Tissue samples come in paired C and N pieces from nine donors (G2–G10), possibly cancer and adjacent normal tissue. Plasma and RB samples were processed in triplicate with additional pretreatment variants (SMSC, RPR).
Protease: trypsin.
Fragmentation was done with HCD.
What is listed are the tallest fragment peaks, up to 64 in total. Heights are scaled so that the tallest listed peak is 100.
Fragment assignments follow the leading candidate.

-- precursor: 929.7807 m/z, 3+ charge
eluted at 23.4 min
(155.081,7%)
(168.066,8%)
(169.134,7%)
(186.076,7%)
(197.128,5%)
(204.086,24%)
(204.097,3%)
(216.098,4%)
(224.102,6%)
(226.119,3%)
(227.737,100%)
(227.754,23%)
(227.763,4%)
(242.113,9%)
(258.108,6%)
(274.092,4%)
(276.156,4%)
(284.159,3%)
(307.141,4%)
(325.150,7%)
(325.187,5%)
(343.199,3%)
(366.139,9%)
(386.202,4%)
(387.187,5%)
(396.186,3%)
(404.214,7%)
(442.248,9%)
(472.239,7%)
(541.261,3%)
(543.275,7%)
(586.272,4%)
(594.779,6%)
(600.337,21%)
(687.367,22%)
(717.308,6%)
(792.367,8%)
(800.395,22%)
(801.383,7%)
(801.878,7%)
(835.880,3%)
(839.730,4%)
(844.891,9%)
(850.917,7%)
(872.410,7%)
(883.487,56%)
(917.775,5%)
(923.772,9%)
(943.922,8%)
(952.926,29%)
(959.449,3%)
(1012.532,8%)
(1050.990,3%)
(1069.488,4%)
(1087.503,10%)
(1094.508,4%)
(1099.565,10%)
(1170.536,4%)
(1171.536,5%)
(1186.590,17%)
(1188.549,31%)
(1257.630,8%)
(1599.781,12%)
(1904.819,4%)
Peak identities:
| m/z | ion |
|---|---|
| 276.156 | y2 +EK |
| 404.214 | y3 +Q |
| 600.337 | y5 +PV |
| 687.367 | y6 +S |
| 883.487 | y8 +PV |
| 442.248 | y8++ |
| 1012.532 | y9 +E |
| 1099.565 | y10 +S |
| 1186.590 | y11 +S |
| 1257.630 | y12 +A |
| 1599.781 | y16 |
| 800.395 | y16++ |
| 850.917 | y17++ +T |
| 343.199 | b3 +KDV |
| 472.239 | b4 +E |
| 543.275 | b5 +A |
| 872.410 | b9 |
| 959.449 | b10 +S |
| 1087.503 | b11 +Q |
| 1188.549 | b12 +T |
| 594.779 | b12++ |
| 801.383 | b17++ |
| 844.891 | b18++ +S |
| 952.926 | b20++ +SE |
| 1050.990 | b22++ +PV |
| 1094.508 | b23++ +S |
| 386.202 | y3-H2O |
| 387.187 | y3-NH3 |
| 226.119 | b2-H2O |
| 325.187 | b3-H2O |
| 1069.488 | b11-H2O |
| 1170.536 | b12-H2O |
| 1171.536 | b12-NH3 |
| 586.272 | b12-NH3++ |
| 792.367 | b17-H2O++ |
| 835.880 | b18-H2O++ |
| 943.922 | b20-H2O++ |
| 923.772 | parent-H2O+++ |
| 155.081 | internal PG |
| 169.134 | internal PV-CO |
| 197.128 | internal PV |
| 216.098 | internal SQ |
| 224.102 | internal PGS-H2O |
| 242.113 | internal PGS |
| 258.108 | internal QE |
| 284.159 | internal PVS |
| 801.878 | b17++ isotope |
Assignment: KDVEAGGSQSQTPGSTASSEPVSPVQEK
P(correct): 0.99
Alternative assignments: nothing close
Mods: none
Theoretical neutral mass: 2786.3206 Da
Intensity explained: 67%
Order not shown by the fragments: K1-V3, G6-Q9, P13-T16, P21-V22, P24-V25, E27-K28